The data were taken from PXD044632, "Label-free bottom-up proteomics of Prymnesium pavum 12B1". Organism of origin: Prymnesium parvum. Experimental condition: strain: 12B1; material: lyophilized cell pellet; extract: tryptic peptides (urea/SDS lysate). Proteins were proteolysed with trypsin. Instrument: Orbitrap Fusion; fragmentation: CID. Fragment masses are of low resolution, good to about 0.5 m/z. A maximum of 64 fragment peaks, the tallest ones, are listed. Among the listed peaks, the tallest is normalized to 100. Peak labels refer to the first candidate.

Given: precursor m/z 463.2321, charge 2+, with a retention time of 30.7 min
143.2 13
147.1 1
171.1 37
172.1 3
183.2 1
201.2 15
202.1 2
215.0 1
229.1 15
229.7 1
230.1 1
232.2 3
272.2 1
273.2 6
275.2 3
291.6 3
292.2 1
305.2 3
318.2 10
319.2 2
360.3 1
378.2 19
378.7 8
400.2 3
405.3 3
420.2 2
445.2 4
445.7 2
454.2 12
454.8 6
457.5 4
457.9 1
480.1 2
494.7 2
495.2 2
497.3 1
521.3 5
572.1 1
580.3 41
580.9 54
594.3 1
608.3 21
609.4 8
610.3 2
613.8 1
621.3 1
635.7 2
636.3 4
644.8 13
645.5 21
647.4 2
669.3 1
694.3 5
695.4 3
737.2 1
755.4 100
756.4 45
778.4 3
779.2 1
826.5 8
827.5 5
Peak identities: [(305.2, "y3+"), (521.3, "y5+"), (608.3, "y6+"), (755.4, "y7+"), (378.2, "y7++"), (826.5, "y8+"), (171.1, "b2+"), (318.2, "b3+"), (405.3, "b4+"), (143.2, "a2+"), (454.2, "prec-H2O++"), (609.4, "y6+ iso1"), (756.4, "y7+ iso1"), (827.5, "y8+ iso1")]
Call: VAFSTDGTK (prob. 99%)
Mods: none; Precursor mass error: -6.1 ppm; Matched intensity: 53%; Backbone bonds with an ion: 5 of 8; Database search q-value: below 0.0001; Organism: Prymnesium parvum; Neutral mass: 924.450 Da; Order not fixed by the main ion series: T5-D6, G7-K9